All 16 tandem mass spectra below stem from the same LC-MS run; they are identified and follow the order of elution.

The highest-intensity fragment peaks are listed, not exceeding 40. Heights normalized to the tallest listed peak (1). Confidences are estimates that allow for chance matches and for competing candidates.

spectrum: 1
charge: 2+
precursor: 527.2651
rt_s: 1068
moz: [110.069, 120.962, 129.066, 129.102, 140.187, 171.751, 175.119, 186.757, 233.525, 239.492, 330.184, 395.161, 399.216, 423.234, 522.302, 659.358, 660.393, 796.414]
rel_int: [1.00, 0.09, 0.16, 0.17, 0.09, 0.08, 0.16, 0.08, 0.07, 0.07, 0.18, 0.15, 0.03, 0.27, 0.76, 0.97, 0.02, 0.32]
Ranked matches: {"EQHHVFTR": "99%"}
Matched intensity: 57% | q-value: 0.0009 | Source protein: OmpA-like domain-containing protein (HMPREF9195_01671, A0AA87NRK1) | Protein positions: 397-404 | Measured neutral mass: 1052.516 Da
Assigned peaks: 175.119 -> y1 | 330.184 -> y5²⁺ | 423.234 -> y3 | 522.302 -> y4 | 659.358 -> y5 | 796.414 -> y6

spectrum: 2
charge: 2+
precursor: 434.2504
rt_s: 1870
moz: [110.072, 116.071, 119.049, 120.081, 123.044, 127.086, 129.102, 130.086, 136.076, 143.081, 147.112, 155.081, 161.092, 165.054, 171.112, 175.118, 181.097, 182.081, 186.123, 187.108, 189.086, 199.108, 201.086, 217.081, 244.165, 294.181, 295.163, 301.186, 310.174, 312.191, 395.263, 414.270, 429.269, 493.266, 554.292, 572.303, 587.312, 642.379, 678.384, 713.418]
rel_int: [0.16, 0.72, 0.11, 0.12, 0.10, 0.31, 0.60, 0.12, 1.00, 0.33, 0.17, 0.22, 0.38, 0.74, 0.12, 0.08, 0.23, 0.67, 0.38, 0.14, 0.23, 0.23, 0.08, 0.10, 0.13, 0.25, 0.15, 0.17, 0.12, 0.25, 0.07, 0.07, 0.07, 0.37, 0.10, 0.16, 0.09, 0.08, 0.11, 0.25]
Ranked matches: {"GPAEVIGPK": "99%"}
Matched intensity: 22% | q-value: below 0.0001 | Source protein: Beta-galactosidase (HMPREF9195_01651, A0AA87TEP4) | Protein positions: 707-715 | Measured neutral mass: 866.486 Da
Assigned peaks: 127.086 -> a2 | 129.102 -> y1-H2O | 130.086 -> y1-NH3 | 147.112 -> y1 | 155.081 -> b2 | 244.165 -> y2 | 301.186 -> y3 | 414.270 -> y4 | 642.379 -> y6 | 713.418 -> y7

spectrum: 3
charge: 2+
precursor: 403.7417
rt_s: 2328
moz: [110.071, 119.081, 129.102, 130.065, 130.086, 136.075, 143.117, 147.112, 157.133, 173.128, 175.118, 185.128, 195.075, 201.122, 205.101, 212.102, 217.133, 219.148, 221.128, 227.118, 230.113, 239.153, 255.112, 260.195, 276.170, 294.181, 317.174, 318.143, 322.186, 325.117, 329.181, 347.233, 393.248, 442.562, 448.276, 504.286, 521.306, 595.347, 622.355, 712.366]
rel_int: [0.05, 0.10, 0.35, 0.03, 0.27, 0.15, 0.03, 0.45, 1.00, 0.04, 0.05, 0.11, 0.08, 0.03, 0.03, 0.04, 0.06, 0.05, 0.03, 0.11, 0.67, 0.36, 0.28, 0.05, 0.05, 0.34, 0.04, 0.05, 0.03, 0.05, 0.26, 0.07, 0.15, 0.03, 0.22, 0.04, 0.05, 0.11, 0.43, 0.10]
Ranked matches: {"AITQVFK": "99%"}
Matched intensity: 65% | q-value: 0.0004 | Source protein: Fe/B12 periplasmic-binding domain-containing protein (HMPREF9195_02065, A0AA87NKJ2) | Protein positions: 36-42 | Measured neutral mass: 805.469 Da
Assigned peaks: 129.102 -> y1-H2O | 130.086 -> y1-NH3 | 147.112 -> y1 | 157.133 -> a2 | 185.128 -> b2 | 212.102 -> int TQ-H2O | 230.113 -> int TQ | 276.170 -> y2-H2O | 294.181 -> y2 | 329.181 -> int TQV | 393.248 -> y3 | 521.306 -> y4 | 622.355 -> y5

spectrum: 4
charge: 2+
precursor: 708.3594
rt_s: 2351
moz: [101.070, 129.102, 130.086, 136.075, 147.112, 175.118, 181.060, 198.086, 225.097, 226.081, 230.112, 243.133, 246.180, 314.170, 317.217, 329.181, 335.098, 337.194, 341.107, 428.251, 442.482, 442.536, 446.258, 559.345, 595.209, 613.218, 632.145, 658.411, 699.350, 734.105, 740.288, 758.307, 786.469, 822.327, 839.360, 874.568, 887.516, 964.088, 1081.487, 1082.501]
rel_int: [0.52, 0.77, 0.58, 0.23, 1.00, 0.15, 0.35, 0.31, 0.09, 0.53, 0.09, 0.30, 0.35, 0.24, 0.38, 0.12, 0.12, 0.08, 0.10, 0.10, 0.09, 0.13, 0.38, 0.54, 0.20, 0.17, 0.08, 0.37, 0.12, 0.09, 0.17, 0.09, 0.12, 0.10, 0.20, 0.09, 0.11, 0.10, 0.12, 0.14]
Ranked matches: {"QNDGNTQVLEAVK": "99%"}
Matched intensity: 77% | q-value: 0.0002 | Source protein: Methyl-accepting transducer domain-containing protein (HMPREF9195_01724, A0AA87TEA7) | Protein positions: 521-533 | Measured neutral mass: 1414.704 Da
Assigned peaks: 101.070 -> a1 | 129.102 -> y1-H2O | 130.086 -> y1-NH3 | 147.112 -> y1 | 225.097 -> b2-H2O | 226.081 -> b2-NH3 | 230.112 -> int TQ | 243.133 -> int LE | 246.180 -> y2 | 314.170 -> int LEA | 317.217 -> y3 | 329.181 -> int TQV | 341.107 -> b3-NH3 | 428.251 -> y4-H2O | 446.258 -> y4 | 559.345 -> y5 | 613.218 -> b6-NH3 | 658.411 -> y6 | 699.350 -> precursor-H2O²⁺ | 740.288 -> b7-H2O | 758.307 -> b7 | 786.469 -> y7 | 839.360 -> b8-H2O | 887.516 -> y8 | 1081.487 -> b10-H2O

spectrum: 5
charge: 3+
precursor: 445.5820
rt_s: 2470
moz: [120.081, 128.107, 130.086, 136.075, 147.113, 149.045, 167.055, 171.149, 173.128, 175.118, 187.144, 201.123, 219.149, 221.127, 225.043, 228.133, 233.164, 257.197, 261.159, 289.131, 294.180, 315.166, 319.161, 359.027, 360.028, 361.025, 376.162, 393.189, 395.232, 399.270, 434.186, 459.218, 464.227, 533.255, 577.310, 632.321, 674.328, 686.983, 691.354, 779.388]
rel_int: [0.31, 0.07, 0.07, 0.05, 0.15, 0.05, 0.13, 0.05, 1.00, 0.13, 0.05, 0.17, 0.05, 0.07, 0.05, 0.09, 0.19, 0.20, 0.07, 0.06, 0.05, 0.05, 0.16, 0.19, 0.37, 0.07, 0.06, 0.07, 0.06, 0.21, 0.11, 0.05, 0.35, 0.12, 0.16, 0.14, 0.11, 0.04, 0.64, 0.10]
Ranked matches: {"NDKTPVATITFK": "90%"}
Matched intensity: 11% | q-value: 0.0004 | Source protein: FecR protein domain-containing protein (HMPREF9195_01861, A0AA87TEE5) | Protein positions: 48-59 | Measured neutral mass: 1333.724 Da
Assigned peaks: 120.081 -> Imm-F | 130.086 -> y1-NH3 | 147.113 -> y1 | 294.180 -> y2 | 395.232 -> y3 | 459.218 -> b4
Likely also present: SINIASMR [z=2] - 175.118 -> y1 | 201.123 -> b2 | 315.166 -> b3 | 393.189 -> y3 | 464.227 -> y4 | 577.310 -> y5 | 691.354 -> y6

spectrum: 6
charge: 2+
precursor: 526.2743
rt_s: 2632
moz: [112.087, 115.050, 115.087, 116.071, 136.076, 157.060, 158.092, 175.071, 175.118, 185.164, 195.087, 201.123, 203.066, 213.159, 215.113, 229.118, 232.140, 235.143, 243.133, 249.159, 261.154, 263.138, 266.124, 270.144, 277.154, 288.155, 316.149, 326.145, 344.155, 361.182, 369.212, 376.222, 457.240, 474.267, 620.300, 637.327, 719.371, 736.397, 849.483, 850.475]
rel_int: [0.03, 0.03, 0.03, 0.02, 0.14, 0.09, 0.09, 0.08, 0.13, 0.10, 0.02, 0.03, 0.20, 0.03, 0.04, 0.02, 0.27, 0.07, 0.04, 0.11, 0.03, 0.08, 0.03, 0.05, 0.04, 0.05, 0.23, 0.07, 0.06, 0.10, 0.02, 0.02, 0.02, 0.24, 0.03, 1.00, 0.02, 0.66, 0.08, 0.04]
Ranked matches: {"SDIVYIEGR": "99%"}
Matched intensity: 91% | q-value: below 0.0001 | Measured neutral mass: 1050.534 Da
Assigned peaks: 112.087 -> Imm-R-NH3 | 136.076 -> Imm-Y | 158.092 -> y1-NH3 | 175.071 -> a2 | 175.118 -> y1 | 185.164 -> int IV-CO | 201.123 -> int DI-CO | 203.066 -> b2 | 213.159 -> int IV | 215.113 -> y2-NH3 | 229.118 -> int DI | 232.140 -> y2 | 235.143 -> int VY-CO | 243.133 -> int IE | 249.159 -> int YI-CO | 263.138 -> int VY | 277.154 -> int YI | 288.155 -> a3 | 316.149 -> b3 | 344.155 -> y3-NH3 | 361.182 -> y3 | 376.222 -> int IVY | 457.240 -> y4-NH3 | 474.267 -> y4 | 620.300 -> y5-NH3 | 637.327 -> y5 | 719.371 -> y6-NH3 | 736.397 -> y6 | 849.483 -> y7

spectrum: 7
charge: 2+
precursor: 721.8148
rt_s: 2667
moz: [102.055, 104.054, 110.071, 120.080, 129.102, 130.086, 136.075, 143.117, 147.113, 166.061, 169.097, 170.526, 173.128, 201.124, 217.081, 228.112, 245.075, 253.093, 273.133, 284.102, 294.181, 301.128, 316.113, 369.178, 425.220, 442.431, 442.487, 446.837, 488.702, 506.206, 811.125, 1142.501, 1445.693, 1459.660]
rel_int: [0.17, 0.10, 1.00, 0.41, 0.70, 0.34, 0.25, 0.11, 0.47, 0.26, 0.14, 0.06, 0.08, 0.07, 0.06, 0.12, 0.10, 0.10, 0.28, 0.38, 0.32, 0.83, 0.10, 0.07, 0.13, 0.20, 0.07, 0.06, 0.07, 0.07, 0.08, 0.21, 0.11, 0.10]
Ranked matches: {"YHDSADSIEMFK": "90%"}
Matched intensity: 73% | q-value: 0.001 | Source protein: CMP/dCMP-type deaminase domain-containing protein (HMPREF9195_01814, A0AA87TEC7) | Protein positions: 133-144 | Measured neutral mass: 1441.615 Da
Assigned peaks: 102.055 -> Imm-E | 104.054 -> Imm-M | 110.071 -> Imm-H | 120.080 -> Imm-F | 129.102 -> y1-H2O | 130.086 -> y1-NH3 | 136.075 -> Imm-Y | 147.113 -> y1 | 173.128 -> int SI-CO | 201.124 -> int SI | 253.093 -> int HD | 273.133 -> a2 | 294.181 -> y2 | 301.128 -> b2 | 369.178 -> y6-NH3²⁺ | 425.220 -> y3 | 1142.501 -> y10

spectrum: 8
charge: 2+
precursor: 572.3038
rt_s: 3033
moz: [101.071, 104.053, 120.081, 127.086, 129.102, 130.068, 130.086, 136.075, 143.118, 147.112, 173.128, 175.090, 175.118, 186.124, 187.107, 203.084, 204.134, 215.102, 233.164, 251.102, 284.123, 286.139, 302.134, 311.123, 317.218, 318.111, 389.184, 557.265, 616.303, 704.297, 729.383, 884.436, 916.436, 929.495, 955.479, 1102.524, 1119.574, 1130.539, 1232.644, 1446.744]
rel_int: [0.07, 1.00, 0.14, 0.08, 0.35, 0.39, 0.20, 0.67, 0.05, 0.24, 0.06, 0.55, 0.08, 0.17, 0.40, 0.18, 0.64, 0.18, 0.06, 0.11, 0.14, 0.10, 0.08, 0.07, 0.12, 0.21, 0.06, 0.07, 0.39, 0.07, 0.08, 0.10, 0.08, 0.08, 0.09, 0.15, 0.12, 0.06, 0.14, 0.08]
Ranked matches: {"DVSLLPTENR": "99%"}
Matched intensity: 18% | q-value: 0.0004 | Source protein: DUF4468 domain-containing protein (HMPREF9195_01482, A0AA87TES8) | Protein positions: 92-101 | Measured neutral mass: 1142.593 Da
Assigned peaks: 175.118 -> y1 | 187.107 -> a2 | 215.102 -> b2 | 284.123 -> b3-H2O | 302.134 -> b3 | 616.303 -> y5 | 729.383 -> y6 | 929.495 -> y8

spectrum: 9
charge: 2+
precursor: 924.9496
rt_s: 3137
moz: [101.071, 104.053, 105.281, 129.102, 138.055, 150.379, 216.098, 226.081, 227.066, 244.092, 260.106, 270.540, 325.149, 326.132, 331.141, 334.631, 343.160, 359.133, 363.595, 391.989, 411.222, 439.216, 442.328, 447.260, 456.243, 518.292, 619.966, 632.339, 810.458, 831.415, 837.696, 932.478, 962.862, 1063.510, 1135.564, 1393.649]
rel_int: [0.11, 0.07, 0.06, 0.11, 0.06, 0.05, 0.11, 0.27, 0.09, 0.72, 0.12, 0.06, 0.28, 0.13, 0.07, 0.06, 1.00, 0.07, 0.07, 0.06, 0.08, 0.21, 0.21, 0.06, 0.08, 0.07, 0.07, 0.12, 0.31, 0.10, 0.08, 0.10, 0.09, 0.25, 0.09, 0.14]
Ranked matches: {"QDVIMQAMTAQNANSVK": "99%"}
Matched intensity: 73% | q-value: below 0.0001 | Source protein: Methyl-accepting chemotaxis protein (HMPREF9195_00846, A0AA87NRC0) | Protein positions: 609-625 | Measured neutral mass: 1847.885 Da
Assigned peaks: 101.071 -> a1 | 104.053 -> Imm-M | 129.102 -> y1-H2O | 216.098 -> a2 | 226.081 -> b2-H2O | 227.066 -> b2-NH3 | 244.092 -> b2 | 260.106 -> int MQ | 325.149 -> b3-H2O | 326.132 -> b3-NH3 | 331.141 -> int MQA | 343.160 -> b3 | 439.216 -> b4-NH3 | 447.260 -> y4 | 456.243 -> b4 | 518.292 -> y5 | 632.339 -> y6 | 932.478 -> y9 | 1063.510 -> y10 | 1393.649 -> y13

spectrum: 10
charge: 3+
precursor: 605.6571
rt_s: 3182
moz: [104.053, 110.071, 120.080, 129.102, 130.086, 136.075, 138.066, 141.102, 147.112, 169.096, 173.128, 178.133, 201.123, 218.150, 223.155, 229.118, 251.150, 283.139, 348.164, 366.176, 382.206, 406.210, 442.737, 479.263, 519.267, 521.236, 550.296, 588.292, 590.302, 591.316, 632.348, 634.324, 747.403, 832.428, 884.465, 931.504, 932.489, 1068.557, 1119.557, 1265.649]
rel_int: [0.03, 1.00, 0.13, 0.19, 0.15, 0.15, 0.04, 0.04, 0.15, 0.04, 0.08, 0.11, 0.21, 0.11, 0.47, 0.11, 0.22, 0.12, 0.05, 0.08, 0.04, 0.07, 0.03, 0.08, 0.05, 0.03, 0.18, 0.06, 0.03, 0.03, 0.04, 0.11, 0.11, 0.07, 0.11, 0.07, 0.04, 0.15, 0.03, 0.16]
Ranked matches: {"HIDIAPANVHILDGMAK": "99%"}
Matched intensity: 86% | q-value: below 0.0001 | Source protein: Glucosamine-6-phosphate deaminase (nagB, A0AA87TEQ3) | Protein positions: 96-112 | Measured neutral mass: 1813.949 Da
Assigned peaks: 104.053 -> Imm-M | 110.071 -> Imm-H | 129.102 -> y1-H2O | 130.086 -> y1-NH3 | 141.102 -> int AP-CO | 147.112 -> y1 | 169.096 -> int AP | 201.123 -> y2-NH3 | 218.150 -> y2 | 223.155 -> a2 | 229.118 -> int ID | 251.150 -> b2 | 283.139 -> int PAN | 348.164 -> b3-H2O | 366.176 -> b3 | 382.206 -> int PANV | 406.210 -> y4 | 442.737 -> y8²⁺ | 479.263 -> b4 | 519.267 -> int PANVH | 521.236 -> y5 | 550.296 -> b5 | 591.316 -> b11²⁺ | 632.348 -> int PANVHI | 634.324 -> y6 | 747.403 -> y7 | 832.428 -> b8 | 884.465 -> y8 | 931.504 -> b9 | 1068.557 -> b10 | 1265.649 -> y12

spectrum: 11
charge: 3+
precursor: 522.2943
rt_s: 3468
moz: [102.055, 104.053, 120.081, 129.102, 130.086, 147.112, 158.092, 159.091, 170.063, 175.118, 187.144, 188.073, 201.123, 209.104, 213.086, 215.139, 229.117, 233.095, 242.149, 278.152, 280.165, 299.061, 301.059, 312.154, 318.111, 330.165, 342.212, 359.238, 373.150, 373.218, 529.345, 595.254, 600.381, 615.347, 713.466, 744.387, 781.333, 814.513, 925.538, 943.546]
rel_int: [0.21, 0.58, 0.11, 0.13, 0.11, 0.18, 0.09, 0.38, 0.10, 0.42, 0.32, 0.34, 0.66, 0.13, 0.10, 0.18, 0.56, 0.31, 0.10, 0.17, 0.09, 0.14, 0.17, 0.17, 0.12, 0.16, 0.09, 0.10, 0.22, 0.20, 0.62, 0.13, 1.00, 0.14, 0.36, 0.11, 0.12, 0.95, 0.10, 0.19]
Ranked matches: {"AHLSLSVLELEPTR": "90%"}
Matched intensity: 13% | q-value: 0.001 | Source protein: Capsule assembly protein Wzi (HMPREF9195_00921, A0AA87NUU3) | Protein positions: 237-250 | Measured neutral mass: 1563.861 Da
Assigned peaks: 102.055 -> Imm-E | 158.092 -> y1-NH3 | 175.118 -> y1 | 209.104 -> b2 | 373.218 -> y3 | 615.347 -> y5 | 744.387 -> y6
Likely also present: VETLAGILAR [z=2] - 229.117 -> b2 | 330.165 -> b3 | 359.238 -> y3 | 529.345 -> y5 | 600.381 -> y6 | 713.466 -> y7 | 814.513 -> y8

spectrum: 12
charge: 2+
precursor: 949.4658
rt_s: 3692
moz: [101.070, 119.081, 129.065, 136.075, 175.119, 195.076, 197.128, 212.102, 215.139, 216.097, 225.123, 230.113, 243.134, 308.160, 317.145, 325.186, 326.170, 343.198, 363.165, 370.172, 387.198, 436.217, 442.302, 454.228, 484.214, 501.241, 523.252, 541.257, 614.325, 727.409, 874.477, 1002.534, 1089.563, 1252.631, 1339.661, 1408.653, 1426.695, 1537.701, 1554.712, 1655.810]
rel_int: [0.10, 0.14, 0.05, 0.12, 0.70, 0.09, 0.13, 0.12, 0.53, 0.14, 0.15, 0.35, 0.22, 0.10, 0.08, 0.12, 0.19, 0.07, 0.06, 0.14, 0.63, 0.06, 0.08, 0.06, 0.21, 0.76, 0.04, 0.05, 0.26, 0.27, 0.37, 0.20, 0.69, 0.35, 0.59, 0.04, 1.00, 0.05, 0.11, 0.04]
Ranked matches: {"ELTQSSYSQFLINPDR": "99%"}
Matched intensity: 91% | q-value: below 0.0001 | Source protein: Oligopeptidase F (HMPREF9195_00828, A0AA87NN43) | Protein positions: 204-219 | Measured neutral mass: 1896.917 Da
Assigned peaks: 101.070 -> Imm-Q | 136.075 -> Imm-Y | 175.119 -> y1 | 212.102 -> int NP | 215.139 -> a2 | 216.097 -> int QS | 225.123 -> b2-H2O | 230.113 -> int TQ | 243.134 -> b2 | 317.145 -> int TQS | 325.186 -> int INP | 326.170 -> b3-H2O | 343.198 -> int LTQ | 363.165 -> int SQF | 370.172 -> y3-NH3 | 387.198 -> y3 | 454.228 -> b4-H2O | 484.214 -> y4-NH3 | 501.241 -> y4 | 541.257 -> b5-H2O | 614.325 -> y5 | 727.409 -> y6 | 874.477 -> y7 | 1002.534 -> y8 | 1089.563 -> y9 | 1252.631 -> y10 | 1339.661 -> y11 | 1426.695 -> y12 | 1655.810 -> y14

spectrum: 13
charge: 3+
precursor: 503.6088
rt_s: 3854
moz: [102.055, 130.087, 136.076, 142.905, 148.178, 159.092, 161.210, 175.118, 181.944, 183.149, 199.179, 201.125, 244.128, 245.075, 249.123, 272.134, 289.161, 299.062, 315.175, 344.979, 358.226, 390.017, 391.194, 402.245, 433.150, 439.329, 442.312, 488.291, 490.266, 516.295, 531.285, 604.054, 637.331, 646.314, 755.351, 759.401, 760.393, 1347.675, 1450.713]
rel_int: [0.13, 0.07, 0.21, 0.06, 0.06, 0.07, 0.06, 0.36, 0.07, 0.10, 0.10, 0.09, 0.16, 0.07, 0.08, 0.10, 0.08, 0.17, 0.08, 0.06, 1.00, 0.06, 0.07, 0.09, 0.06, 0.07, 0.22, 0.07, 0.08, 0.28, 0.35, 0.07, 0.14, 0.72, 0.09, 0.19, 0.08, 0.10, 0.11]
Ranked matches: {"KDFVFIIDEINR": "99%"}
Matched intensity: 41% | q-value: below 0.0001 | Source protein: AAA+ ATPase domain-containing protein (HMPREF9195_00777, A0AA87TGV9) | Protein positions: 410-421 | Measured neutral mass: 1507.805 Da
Assigned peaks: 102.055 -> Imm-E | 175.118 -> y1 | 244.128 -> b2 | 272.134 -> y2-NH3 | 289.161 -> y2 | 391.194 -> b3 | 402.245 -> y3 | 490.266 -> b4 | 531.285 -> y4 | 637.331 -> b5 | 646.314 -> y5 | 759.401 -> y6

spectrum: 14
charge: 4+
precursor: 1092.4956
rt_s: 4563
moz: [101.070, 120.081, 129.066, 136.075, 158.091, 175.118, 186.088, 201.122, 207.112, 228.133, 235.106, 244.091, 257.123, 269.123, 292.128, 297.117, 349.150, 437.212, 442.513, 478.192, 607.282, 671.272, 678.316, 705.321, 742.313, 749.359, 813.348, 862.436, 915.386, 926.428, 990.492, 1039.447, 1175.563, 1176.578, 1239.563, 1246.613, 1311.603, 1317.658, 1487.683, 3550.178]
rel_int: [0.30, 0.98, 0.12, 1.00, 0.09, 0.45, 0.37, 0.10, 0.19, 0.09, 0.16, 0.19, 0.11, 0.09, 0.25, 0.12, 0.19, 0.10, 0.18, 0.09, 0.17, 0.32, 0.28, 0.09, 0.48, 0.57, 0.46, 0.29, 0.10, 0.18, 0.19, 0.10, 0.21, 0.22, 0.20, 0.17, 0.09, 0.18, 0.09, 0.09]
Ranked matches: {"YANENLGTNIEMHPEDFVYQGTFSDIAAGQQIAASM(+15.99)FDR": "90%"}
Matched intensity: 78% | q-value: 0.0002 | Source protein: ABC transporter substrate-binding protein PnrA-like domain-containing protein (HMPREF9195_00118, A0AA87THL6) | Protein positions: 194-232 | Measured neutral mass: 4365.953 Da
Assigned peaks: 101.070 -> Imm-Q | 120.081 -> Imm-F | 129.066 -> int AG | 136.075 -> Imm-Y | 158.091 -> y1-NH3 | 175.118 -> y1 | 186.088 -> int AN | 207.112 -> a2 | 228.133 -> int NL | 235.106 -> b2 | 244.091 -> int NE | 257.123 -> int QQ | 292.128 -> int YQ | 349.150 -> b3 | 437.212 -> y3 | 478.192 -> b4 | 607.282 -> y5-CH4SO | 671.272 -> y5 | 678.316 -> y6-CH4SO | 705.321 -> b6 | 742.313 -> y6 | 813.348 -> y7 | 862.436 -> y8-CH4SO | 926.428 -> y8 | 990.492 -> y9-CH4SO | 1239.563 -> y11 | 1246.613 -> y12-CH4SO

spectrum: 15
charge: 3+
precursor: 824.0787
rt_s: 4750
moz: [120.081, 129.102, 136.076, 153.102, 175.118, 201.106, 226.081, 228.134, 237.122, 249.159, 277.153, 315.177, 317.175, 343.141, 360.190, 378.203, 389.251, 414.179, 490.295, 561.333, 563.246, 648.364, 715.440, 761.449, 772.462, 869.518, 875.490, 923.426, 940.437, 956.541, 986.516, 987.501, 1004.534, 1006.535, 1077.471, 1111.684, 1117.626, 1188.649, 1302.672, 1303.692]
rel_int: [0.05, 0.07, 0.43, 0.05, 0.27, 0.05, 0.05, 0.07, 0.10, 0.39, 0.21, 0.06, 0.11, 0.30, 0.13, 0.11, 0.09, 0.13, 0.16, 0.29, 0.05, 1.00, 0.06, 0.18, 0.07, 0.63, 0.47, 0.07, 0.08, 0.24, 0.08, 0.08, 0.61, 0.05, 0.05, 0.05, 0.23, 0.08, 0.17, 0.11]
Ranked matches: {"LYTYGVENPMNAIENLSATTLR": "99%"}
Matched intensity: 72% | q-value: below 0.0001 | Source protein: Protein QmcA (HMPREF9195_01783, A0AA87TEC0) | Protein positions: 95-116 | Measured neutral mass: 2469.214 Da
Assigned peaks: 136.076 -> Imm-Y | 175.118 -> y1 | 228.134 -> int NL | 249.159 -> a2 | 277.153 -> b2 | 343.141 -> int NPM | 360.190 -> b3-H2O | 378.203 -> b3 | 389.251 -> y3 | 414.179 -> int PMNA | 490.295 -> y4 | 561.333 -> y5 | 648.364 -> y6 | 761.449 -> y7 | 875.490 -> y8 | 940.437 -> b8 | 986.516 -> y9-H2O | 987.501 -> y9-NH3 | 1004.534 -> y9 | 1117.626 -> y10 | 1188.649 -> y11

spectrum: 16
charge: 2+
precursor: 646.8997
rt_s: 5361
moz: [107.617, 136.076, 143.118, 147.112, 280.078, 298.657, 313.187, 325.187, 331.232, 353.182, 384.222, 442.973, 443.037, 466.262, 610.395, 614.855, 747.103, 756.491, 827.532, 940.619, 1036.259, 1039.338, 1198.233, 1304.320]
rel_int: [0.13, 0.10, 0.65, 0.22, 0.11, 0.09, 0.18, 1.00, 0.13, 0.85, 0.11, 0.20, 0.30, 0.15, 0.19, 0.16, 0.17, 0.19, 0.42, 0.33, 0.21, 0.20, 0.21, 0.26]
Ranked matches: {"(-17.03)-QAGILAAAGLIALK": "90%"}
Matched intensity: 53% | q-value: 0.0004 | Source protein: Aromatic amino acid beta-eliminating lyase/threonine aldolase domain-containing protein (HMPREF9195_01943, A0AA87NLP0) | Protein positions: 233-246 | Measured neutral mass: 1291.785 Da
Assigned peaks: 147.112 -> y1 | 313.187 -> int AAGL | 325.187 -> a4 | 331.232 -> y3 | 353.182 -> b4 | 466.262 -> b5 | 756.491 -> y8 | 827.532 -> y9 | 940.619 -> y10

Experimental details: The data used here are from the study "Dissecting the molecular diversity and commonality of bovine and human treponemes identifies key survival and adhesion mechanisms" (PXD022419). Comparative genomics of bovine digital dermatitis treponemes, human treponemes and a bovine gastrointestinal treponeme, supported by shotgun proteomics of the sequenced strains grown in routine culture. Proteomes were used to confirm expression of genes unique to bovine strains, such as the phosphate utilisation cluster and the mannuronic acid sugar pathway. Sample details: material: cell pellet. The digestion used trypsin. Note that the instrument was Q Exactive.